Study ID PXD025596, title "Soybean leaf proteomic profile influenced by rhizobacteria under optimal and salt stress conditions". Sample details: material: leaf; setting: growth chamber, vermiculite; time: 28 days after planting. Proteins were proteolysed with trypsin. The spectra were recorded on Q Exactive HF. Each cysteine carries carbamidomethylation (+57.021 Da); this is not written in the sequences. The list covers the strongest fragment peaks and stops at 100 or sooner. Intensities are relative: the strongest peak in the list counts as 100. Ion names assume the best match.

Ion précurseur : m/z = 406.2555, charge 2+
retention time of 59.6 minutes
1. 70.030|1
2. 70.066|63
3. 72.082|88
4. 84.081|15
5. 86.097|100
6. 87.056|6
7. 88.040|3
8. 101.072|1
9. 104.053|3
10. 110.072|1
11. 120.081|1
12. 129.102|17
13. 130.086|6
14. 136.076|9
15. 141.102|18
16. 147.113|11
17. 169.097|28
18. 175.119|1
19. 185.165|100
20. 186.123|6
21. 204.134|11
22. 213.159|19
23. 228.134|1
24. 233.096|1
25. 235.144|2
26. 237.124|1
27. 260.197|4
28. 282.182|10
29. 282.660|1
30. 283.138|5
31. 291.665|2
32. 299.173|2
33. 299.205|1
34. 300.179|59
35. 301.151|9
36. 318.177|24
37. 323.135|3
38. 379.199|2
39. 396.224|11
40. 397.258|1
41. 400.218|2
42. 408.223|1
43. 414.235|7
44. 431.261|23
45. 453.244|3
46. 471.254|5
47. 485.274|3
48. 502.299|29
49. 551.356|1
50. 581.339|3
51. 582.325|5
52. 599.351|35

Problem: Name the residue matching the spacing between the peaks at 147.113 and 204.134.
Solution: Difference 57.021, in line with glycine (G) (residue mass 57.021).

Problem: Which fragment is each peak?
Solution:
147.113: y1
204.134: y2
318.177: y3
431.261: y4
502.299: y5
599.351: y6
300.179: y6^2
213.159: b2
129.102: y1-H2O
130.086: y1-NH3
186.123: y2-H2O
301.151: y3-NH3
414.235: y4-NH3
485.274: y5-NH3
582.325: y6-NH3
291.665: y6-NH3^2
185.165: a2
141.102: int. PA-CO
169.097: int. PA
228.134: int. LN
282.182: int. LPA
299.173: int. ALN
396.224: int. PALN
453.244: int. PALNG
70.066: immonium P
72.082: immonium V
84.081: immonium K-NH3
86.097: immonium L/I
87.056: immonium N

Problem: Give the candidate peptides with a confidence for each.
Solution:
1) VLPALNGK (99%)

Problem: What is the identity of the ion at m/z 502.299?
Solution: m/z 502.299 is labelled y5, which refers to the last 5 residues (ALNGK), charge 1+.

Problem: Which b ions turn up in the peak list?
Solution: b2.

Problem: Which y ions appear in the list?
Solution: y1, y2, y3, y4, y5 and y6.